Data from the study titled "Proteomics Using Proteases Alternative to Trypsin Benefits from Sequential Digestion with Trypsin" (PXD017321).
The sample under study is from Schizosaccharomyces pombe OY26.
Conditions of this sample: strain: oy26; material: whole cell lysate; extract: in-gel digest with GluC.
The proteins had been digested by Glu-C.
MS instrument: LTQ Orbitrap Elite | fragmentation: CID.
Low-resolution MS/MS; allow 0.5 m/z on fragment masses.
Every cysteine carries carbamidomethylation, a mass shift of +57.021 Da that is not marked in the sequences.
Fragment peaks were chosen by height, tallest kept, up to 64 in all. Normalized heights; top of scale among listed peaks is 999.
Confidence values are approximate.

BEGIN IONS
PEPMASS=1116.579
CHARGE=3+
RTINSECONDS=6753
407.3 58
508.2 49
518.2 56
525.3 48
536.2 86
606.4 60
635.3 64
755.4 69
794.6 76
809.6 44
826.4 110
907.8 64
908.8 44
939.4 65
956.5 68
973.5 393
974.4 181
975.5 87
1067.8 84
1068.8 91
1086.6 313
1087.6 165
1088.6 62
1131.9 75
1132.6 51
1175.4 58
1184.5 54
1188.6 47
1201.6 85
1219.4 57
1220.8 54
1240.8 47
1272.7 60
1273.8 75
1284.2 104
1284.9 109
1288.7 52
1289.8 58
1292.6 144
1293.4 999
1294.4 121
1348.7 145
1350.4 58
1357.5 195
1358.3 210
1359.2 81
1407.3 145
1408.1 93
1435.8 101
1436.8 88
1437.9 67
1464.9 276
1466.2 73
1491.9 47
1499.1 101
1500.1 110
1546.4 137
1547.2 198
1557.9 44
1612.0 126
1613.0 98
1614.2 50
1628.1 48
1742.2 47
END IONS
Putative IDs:
1) [+42.0106]-SQYDVEPLLSKAAILNKYADLPQNGKVMAE - highly likely, 90%
Modifications: acetylation on the N-terminus
Chemical formula: C149H239N37O48S
Monoisotopic mass: 3346.7119 Da
Backbone bonds with an ion: 10 of 29
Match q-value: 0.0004
Taxon: Schizosaccharomyces pombe
Observed mass: 3346.715 Da
Order not shown by the fragments: S1-D4, P7-I14, L15-K17, P22-V27, M28-E30
Peak assignments: 508.2 is a(4) | 518.2 is b(4)-18 | 536.2 is b(4) | 635.3 is b(5) | 973.5 is y(9) | 1067.8 is b(29)(3+) or y(29)-18(3+) | 1086.6 is y(10) | 1184.5 is y(11)-17 | 1201.6 is y(11) | 1272.7 is y(12) | 1292.6 is y(24)(2+) | 1357.5 is y(25)(2+) | 1435.8 is y(13) | 1436.8 is y(13) M+1 | 1500.1 is b(27)(2+) | 1557.9 is b(14)